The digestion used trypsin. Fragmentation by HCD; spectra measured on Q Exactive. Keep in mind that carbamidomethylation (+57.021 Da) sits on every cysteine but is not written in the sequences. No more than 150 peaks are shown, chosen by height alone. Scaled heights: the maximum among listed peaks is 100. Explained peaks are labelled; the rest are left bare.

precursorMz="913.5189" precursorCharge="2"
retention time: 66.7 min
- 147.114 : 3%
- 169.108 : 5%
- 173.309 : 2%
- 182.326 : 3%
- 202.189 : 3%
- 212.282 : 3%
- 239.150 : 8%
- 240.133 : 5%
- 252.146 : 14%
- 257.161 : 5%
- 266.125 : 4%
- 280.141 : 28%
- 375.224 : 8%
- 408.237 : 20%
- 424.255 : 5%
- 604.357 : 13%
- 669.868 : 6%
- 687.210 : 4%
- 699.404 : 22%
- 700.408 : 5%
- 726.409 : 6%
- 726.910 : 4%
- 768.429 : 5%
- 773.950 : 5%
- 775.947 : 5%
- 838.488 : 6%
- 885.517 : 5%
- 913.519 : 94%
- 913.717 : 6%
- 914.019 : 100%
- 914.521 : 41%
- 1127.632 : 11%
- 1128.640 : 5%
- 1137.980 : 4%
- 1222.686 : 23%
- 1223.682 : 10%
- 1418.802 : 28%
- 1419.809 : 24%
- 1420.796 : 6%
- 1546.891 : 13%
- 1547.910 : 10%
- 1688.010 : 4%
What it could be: none found
Measured neutral mass: 1825.023 Da